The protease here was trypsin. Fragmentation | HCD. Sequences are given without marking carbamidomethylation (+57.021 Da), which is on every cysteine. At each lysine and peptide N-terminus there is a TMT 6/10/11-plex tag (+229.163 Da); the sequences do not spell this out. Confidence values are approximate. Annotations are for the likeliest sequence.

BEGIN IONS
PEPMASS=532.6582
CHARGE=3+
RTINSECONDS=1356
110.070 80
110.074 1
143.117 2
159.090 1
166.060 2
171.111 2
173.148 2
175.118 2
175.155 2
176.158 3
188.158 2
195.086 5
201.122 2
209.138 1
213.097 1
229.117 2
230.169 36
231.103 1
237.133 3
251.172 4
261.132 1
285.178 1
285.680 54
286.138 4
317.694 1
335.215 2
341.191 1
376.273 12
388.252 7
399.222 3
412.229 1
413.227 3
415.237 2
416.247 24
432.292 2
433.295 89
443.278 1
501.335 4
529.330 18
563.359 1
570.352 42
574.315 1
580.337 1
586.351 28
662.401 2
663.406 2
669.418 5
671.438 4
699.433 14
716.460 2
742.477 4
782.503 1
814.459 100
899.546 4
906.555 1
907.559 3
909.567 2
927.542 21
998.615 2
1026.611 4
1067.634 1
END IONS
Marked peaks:
376.273 y1 +K
433.295 y2 +G
570.352 y3 +H
285.680 y3^2
669.418 y4 +V
335.215 y4^2
782.503 y5 +L
1067.634 y8 +GLD
416.247 b1 +W
529.330 b2 +I
586.351 b3 +G
699.433 b4 +L
814.459 b5 +D
927.542 b6 +L
1026.611 b7 +V
388.252 a1
501.335 a2
671.438 a4
899.546 a6
998.615 a7
143.117 internal-IG-CO
171.111 internal-IG
195.086 internal-HG
201.122 internal-LD-CO
209.138 internal-VH-CO
229.117 internal-LD
237.133 internal-VH
286.138 internal-GLD
399.222 internal-IGLD
110.070 H immonium
159.090 W immonium
230.169 cleaved tag
Putative peptide: WIGLDLVHGK (very strong)
Formula: C70[13C]8H124N16[15N]2O17
Error: -4.6 ppm
Share of listed intensity explained: 91%
Backbone bonds with an ion: 9 of 9
Residues the ladder does not order: none